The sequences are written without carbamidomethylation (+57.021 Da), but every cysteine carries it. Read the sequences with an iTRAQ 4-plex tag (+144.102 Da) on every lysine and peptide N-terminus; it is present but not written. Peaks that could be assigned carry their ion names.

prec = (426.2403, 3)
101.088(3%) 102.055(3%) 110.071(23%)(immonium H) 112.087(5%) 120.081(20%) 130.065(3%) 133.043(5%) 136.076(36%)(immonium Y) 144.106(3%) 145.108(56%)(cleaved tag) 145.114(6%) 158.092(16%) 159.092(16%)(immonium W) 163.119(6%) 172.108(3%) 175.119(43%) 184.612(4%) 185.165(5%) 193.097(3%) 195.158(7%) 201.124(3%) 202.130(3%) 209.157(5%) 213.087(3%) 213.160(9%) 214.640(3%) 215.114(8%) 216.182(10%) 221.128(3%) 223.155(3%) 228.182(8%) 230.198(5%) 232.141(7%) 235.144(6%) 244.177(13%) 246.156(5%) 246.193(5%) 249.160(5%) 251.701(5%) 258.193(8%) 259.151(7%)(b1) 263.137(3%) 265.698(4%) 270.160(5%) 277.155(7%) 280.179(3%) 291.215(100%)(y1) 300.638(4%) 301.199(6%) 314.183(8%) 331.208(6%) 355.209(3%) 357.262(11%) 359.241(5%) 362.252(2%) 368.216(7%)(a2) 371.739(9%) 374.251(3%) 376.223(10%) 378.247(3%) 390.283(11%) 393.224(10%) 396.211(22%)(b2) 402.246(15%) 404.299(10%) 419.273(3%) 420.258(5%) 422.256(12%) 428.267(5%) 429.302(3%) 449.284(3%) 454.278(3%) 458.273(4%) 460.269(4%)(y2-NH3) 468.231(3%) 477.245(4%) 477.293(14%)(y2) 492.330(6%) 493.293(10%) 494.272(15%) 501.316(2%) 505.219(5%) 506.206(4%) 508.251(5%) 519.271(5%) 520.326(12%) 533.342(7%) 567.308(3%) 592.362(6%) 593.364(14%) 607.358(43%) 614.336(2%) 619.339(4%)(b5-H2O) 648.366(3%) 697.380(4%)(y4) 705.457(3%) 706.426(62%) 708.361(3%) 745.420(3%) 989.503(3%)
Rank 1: NHIAGYWK (95%)
PTMs: only the fixed ones; Calculated monoisotopic mass: 1275.6968 Da; Error: +1.8 ppm; Matched intensity: 31%; Backbone bonds with an ion: 5 of 7; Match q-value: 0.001; Neutral mass: 1275.699 Da

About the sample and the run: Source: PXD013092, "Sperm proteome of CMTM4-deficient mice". The sample was sourced from Mus musculus. Experimental condition: material: sperm; itraq mix: Cmtm4 knockout and wild type. Proteolysis was carried out with trypsin. MS/MS acquired on Q Exactive.